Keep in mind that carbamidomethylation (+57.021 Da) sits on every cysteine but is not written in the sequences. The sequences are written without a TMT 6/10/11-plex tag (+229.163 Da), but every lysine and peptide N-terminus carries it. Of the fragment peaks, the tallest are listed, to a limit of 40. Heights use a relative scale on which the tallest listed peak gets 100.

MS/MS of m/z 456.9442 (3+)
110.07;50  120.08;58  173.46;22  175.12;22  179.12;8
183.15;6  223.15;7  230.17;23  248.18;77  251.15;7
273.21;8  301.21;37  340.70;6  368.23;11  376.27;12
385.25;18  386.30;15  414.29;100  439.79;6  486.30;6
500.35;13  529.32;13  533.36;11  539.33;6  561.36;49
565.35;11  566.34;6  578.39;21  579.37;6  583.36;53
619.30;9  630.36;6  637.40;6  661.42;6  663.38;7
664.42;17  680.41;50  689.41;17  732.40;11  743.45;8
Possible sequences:
1) AIFQPPTPIR: confident, 99%
Modified residues: only the fixed ones; Formula: C62[13C]4H106N15[15N]O15; Calculated mass: 1367.8128 Da; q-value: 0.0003
Annotation: [(175.12, "y1"), (385.25, "y3"), (486.30, "y4"), (583.36, "y5"), (680.41, "y6"), (340.70, "y6(2+)"), (301.21, "b1"), (414.29, "b2"), (561.36, "b3"), (689.41, "b4"), (368.23, "y3-NH3"), (565.35, "y5-H2O"), (663.38, "y6-NH3"), (273.21, "a1"), (386.30, "a2"), (533.36, "a3"), (120.08, "imm. F"), (230.17, "cleaved tag")]

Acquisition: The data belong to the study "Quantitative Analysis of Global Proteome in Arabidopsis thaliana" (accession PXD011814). This one is from Arabidopsis thaliana. The sample: material: seedling. Proteins were cut into peptides with trypsin. Run on Q Exactive, fragmented with HCD.